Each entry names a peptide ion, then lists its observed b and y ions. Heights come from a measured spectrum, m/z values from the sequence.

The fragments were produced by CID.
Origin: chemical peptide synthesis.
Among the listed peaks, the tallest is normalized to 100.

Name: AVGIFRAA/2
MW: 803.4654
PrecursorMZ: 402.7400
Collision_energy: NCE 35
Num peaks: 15
161.0921 3 y2
171.1128 31 b2
228.1343 4 b3
289.1765 3 y5++
317.1932 7 y3
322.6976 4 b6++
341.2183 39 b4
358.2161 20 b7++
367.2214 9 y7++
464.2616 71 y4
488.2867 9 b5
577.3456 7 y5
634.3671 100 y6
644.3879 4 b6
715.4250 4 b7

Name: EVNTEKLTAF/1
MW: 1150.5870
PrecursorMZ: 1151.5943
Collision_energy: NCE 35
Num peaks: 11
444.2089 4 b4
573.2515 22 b5
579.3501 15 y5
701.3464 11 b6
708.3926 4 y6
809.4404 3 y7
814.4305 75 b7
915.4782 55 b8
923.4833 9 y8
986.5153 100 b9
1022.5517 3 y9

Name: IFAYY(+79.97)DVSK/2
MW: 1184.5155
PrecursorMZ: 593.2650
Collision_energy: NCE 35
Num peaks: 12
234.1448 2 y2
261.1598 26 b2
332.1969 10 b3
333.2133 2 y3
448.2402 1 y4
463.1888 5 y7++
495.2602 4 b4
536.7230 12 y8++
691.2698 13 y5
854.3332 26 y6
925.3703 100 y7
1072.4387 5 y8

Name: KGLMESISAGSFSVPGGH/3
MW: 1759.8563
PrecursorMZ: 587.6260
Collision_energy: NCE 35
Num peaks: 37
213.0982 3 y2
270.1197 3 y3
280.1490 1 b5++
350.6743 6 y7++
367.1725 100 y4
394.1903 3 y8++
422.7010 2 y9++
423.7231 6 b8++
430.2483 2 b4
458.2196 4 y10++
459.2417 3 b9++
466.2408 35 y5
487.7524 9 b10++
501.7356 4 y11++
531.2684 25 b11++
553.2729 66 y6
558.2776 4 y12++
559.2908 11 b5
604.8026 14 b12++
646.3229 4 b6
648.3187 44 b13++
666.3149 2 y14++
697.8528 66 b14++
700.3413 20 y7
731.8352 3 y15++
746.3792 2 b15++
759.4069 16 b7
774.8900 3 b16++
787.3734 6 y8
788.3772 4 y16++
803.4007 3 b17++
816.8879 5 y17++
844.3948 7 y9
846.4390 10 b8
917.4761 13 b9
974.4976 73 b10
1061.5295 7 b11

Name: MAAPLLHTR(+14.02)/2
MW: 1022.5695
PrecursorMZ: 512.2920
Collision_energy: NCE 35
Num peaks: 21
189.1346 15 y1
203.0849 10 b2
270.6663 3 y4++
274.1220 23 b3
290.1823 7 y2
327.2083 3 y5++
371.1747 3 b4
375.7347 100 y6++
411.2532 79 y7++
418.2284 10 b8++
427.2412 19 y3
446.7718 8 y8++
484.2588 39 b5
540.3253 12 y4
597.3429 9 b6
653.4093 6 y5
734.4018 6 b7
750.4621 60 y6
821.4992 11 y7
835.4495 5 b8
892.5363 4 y8

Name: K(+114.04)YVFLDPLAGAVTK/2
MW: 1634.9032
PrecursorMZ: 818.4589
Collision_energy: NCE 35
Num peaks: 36
248.1605 3 y2
330.2080 4 y7++
347.2289 9 y3
406.2085 22 b2
418.2660 5 y4
436.2478 4 y9++
475.2875 13 y5
489.2582 6 b7++
492.7899 2 y10++
505.2769 70 b3
545.8002 5 b8++
546.3246 12 y6
566.3240 10 y11++
581.3188 3 b9++
609.8295 7 b10++
645.3481 5 b11++
652.3453 33 b4
659.4086 13 y7
694.8823 10 b12++
697.3900 4 y13++
745.4061 24 b13++
756.4614 97 y8
765.4294 61 b5
871.4883 58 y9
880.4564 62 b6
977.5091 3 b7
984.5724 36 y10
1090.5931 13 b8
1131.6409 100 y11
1161.6302 12 b9
1218.6517 4 b10
1230.7092 59 y12
1289.6888 13 b11
1388.7572 14 b12
1393.7726 8 y13
1489.8049 8 b13

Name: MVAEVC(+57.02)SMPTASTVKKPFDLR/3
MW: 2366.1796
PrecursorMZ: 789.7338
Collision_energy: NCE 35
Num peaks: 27
231.1162 1 b2
288.2030 13 y2
302.1533 3 b3
403.2299 2 y3
431.1959 8 b4
530.2643 6 b5
595.8482 2 y10++
631.3668 3 y11++
647.3511 5 y5
681.8906 2 y12++
690.2949 5 b6
730.4170 16 y13++
775.4461 6 y6
777.3270 6 b7
795.9373 2 y14++
796.8777 1 b15++
839.4532 17 y15++
903.5411 2 y7
908.3674 4 b8
909.4515 2 b17++
919.4686 100 y16++
969.0028 55 y17++
1033.5240 28 y18++
1040.4993 40 b19++
1069.0426 62 y19++
1103.6571 1 y9
1118.5769 4 y20++

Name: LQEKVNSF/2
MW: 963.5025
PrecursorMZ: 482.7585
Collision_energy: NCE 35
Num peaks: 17
166.0863 14 y1
242.1499 38 b2
250.1474 2 b4++
253.1183 11 y2
299.6816 2 b5++
367.1612 4 y3
371.1925 7 b3
400.2191 26 b7++
426.2165 8 y7++
466.2296 6 y4
499.2875 3 b4
594.3246 10 y5
598.3559 7 b5
712.3988 14 b6
723.3672 100 y6
799.4308 14 b7
851.4258 3 y7

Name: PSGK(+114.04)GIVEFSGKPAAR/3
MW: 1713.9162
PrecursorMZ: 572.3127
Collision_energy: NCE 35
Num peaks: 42
175.1190 5 y1
185.0921 6 b2
207.6266 2 y4++
242.1135 5 b3
246.1561 4 y2
271.1401 4 b5++
300.1848 6 y6++
317.1932 2 y3
327.6821 3 b6++
343.7008 21 y7++
377.2163 5 b7++
414.2459 100 y4
417.2350 75 y8++
441.7376 7 b8++
481.7563 15 y9++
484.2514 20 b4
515.2719 25 b9++
531.2905 21 y10++
541.2729 23 b5
542.3409 28 y5
558.7878 17 b10++
587.2986 9 b11++
599.3624 43 y6
616.3433 57 y12++
651.3461 12 b12++
654.3569 24 b6
686.3944 46 y7
699.8724 12 b13++
735.3910 16 b14++
737.4122 17 y13++
753.4254 23 b7
765.9230 76 y14++
770.9095 12 b15++
809.4390 62 y15++
833.4628 23 y8
882.4680 30 b8
962.5054 10 y9
1029.5364 8 b9
1061.5739 5 y10
1116.5684 3 b10
1173.5898 3 b11
1174.6578 1 y11

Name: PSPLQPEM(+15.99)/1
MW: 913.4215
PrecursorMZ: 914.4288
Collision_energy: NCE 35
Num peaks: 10
295.0958 3 y2
392.1486 59 y3
395.2289 5 b4
520.2072 12 y4
523.2875 83 b5
620.3402 8 b6
633.2913 4 y5
730.3440 100 y6
749.3828 72 b7
817.3760 5 y7

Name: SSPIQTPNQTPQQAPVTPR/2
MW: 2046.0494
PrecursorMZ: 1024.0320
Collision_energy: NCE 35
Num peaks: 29
373.2194 12 y3
385.2082 2 b4
472.2878 1 y4
513.2667 5 b5
569.3406 85 y5
614.3144 10 b6
640.3777 26 y6
668.8521 1 y12++
717.3784 6 y13++
767.9023 5 y14++
768.4363 11 y7
825.4101 3 b8
831.9315 14 y15++
896.4948 3 y8
953.4687 8 b9
980.5160 4 y18++
993.5476 83 y9
1054.5164 14 b10
1094.5953 27 y10
1222.6538 5 y11
1279.6277 2 b12
1336.6968 5 y12
1407.6863 11 b13
1433.7495 100 y13
1478.7234 39 b14
1534.7972 35 y14
1662.8558 4 y15
1674.8446 13 b16
1775.9398 13 y16